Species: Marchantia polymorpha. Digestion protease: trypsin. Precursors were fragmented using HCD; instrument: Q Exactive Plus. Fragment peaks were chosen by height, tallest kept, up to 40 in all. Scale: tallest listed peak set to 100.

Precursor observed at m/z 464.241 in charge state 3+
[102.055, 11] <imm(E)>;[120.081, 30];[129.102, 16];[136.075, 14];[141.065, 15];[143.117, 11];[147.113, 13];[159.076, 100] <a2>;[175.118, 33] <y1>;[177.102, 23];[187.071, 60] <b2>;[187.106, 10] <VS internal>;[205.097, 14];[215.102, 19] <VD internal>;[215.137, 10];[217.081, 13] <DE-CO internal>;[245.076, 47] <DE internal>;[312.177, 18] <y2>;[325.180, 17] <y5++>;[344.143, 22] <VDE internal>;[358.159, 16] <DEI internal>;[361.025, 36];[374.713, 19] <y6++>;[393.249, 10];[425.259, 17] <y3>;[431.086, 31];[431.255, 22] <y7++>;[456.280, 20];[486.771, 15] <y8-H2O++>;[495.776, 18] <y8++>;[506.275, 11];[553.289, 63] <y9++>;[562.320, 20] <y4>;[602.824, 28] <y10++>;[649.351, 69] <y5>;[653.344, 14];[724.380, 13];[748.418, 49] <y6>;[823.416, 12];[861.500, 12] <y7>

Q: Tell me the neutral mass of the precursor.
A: 1389.701 Da = 3 × (m/z − 1.00728).

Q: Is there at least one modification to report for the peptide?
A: Modifications to report: none.

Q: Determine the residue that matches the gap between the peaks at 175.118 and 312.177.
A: Between the peaks lies a gap of 137.059, matching histidine (H), for which the residue mass is 137.059.

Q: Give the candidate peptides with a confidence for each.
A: {"DAVDEIVSHIHR": 0.99}

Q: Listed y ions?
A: y1, y2, y3, y4, y5, y6, y7, y8, y9 and y10.

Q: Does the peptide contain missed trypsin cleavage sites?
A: No missed cleavages.

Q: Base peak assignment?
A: The identity of the m/z 159.076 peak is a2: the first 2 residues (DA), charge 1+, minus CO.